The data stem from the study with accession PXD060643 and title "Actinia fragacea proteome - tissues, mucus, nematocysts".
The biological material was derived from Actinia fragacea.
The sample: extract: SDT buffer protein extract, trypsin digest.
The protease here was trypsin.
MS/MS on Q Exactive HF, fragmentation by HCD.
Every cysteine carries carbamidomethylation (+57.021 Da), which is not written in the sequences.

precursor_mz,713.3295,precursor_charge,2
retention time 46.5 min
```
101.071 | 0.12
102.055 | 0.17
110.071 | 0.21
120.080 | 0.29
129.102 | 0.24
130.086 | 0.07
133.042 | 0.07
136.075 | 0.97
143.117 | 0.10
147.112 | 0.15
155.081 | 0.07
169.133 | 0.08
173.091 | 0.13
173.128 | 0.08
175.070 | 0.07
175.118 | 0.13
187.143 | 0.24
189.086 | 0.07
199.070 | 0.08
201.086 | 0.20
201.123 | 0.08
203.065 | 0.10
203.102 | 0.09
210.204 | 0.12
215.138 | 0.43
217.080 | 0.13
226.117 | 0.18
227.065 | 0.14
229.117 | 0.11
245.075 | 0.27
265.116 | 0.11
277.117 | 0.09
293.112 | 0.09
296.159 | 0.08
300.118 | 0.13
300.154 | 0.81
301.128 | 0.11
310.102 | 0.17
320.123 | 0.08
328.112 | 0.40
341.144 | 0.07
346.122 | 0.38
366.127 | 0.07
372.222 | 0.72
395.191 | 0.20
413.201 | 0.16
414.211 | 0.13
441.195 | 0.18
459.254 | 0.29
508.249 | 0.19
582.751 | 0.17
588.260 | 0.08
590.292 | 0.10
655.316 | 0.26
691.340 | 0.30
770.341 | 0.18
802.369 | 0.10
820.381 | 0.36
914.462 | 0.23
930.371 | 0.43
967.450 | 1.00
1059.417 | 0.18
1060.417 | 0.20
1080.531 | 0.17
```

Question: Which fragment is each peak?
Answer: 101.071 Imm-Q, 102.055 a1, 120.080 Imm-F, 129.102 y1-H2O, 130.086 y1-NH3, 147.112 y1, 217.080 a2, 227.065 b2-H2O, 245.075 b2, 320.123 int(TMS), 328.112 b3-H2O, 346.122 b3, 372.222 y3, 441.195 b4-H2O, 459.254 y4, 588.260 b5-H2O, 590.292 y5, 691.340 y6, 802.369 y7-H2O, 820.381 y7, 967.450 y8, 1080.531 y9

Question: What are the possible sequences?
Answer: EDTIFETMSPQK
Conf.: 99%
Likely also present: SDYECDFGFER (2+), giving 175.118 y1, 203.065 b2, 366.127 b3, 508.249 y4, 655.316 y5, 770.341 y6, 930.371 y7, 1059.417 y8